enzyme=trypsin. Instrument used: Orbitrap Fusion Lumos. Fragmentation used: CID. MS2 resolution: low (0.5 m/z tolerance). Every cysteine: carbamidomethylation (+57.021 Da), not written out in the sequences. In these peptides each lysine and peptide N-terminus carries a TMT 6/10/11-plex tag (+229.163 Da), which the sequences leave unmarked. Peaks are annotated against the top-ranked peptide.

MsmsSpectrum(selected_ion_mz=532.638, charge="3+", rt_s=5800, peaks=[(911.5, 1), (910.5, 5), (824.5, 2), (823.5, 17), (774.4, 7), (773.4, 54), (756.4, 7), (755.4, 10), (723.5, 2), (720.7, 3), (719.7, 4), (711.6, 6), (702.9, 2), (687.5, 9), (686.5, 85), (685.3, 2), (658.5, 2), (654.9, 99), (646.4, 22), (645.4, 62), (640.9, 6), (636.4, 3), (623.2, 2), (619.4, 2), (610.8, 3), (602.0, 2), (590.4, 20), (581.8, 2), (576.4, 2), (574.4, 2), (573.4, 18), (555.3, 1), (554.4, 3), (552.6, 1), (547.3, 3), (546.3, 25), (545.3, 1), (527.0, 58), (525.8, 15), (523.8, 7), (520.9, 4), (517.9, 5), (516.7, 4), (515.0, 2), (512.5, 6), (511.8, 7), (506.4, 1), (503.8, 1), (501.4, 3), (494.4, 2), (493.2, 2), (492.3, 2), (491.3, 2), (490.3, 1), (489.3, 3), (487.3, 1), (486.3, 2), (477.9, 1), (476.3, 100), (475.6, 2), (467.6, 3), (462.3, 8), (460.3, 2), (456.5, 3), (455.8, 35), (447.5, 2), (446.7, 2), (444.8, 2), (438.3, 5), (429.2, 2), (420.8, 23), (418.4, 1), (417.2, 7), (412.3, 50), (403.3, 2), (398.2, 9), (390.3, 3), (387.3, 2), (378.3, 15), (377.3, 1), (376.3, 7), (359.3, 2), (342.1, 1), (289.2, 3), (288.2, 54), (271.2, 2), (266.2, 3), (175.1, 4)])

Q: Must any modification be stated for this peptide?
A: No reportable modification.

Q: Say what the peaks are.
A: 175.1 is y1 +R | 288.2 is y2 +L | 417.2 is y3 +E | 546.3 is y4 +E | 645.4 is y5 +V | 773.4 is y6 +Q | 910.5 is y7 +H | 455.8 is y7++ | 512.5 is y8++ +L | 460.3 is b2 +ET | 573.4 is b3 +L | 686.5 is b4 +L | 823.5 is b5 +H | 412.3 is b5++ | 476.3 is b6++ +Q | 525.8 is b7++ +V | 590.4 is b8++ +E | 654.9 is b9++ +E | 711.6 is b10++ +L | 271.2 is y2-NH3 | 755.4 is y6-H2O | 378.3 is y6-H2O++ | 527.0 is p-H2O+++ | 418.4 is y3 13C | 547.3 is y4 13C | 574.4 is b3 13C | 646.4 is y5 13C | 687.5 is b4 13C | 774.4 is y6 13C | 824.5 is b5 13C | 911.5 is y7 13C

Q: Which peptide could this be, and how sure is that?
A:
- ETLLHQVEELR | near certain

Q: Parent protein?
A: Centrosomal protein of 128 kDa (CEP128, Q6ZU80), residues 303 to 313.

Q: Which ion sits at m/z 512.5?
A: The signal at m/z 512.5 corresponds to y8++, namely the last 8 residues (LHQVEELR), charge 2+.

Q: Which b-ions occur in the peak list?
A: b2, b3, b4, b5, b6, b7, b8, b9 and b10.

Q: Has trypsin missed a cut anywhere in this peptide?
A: It has none.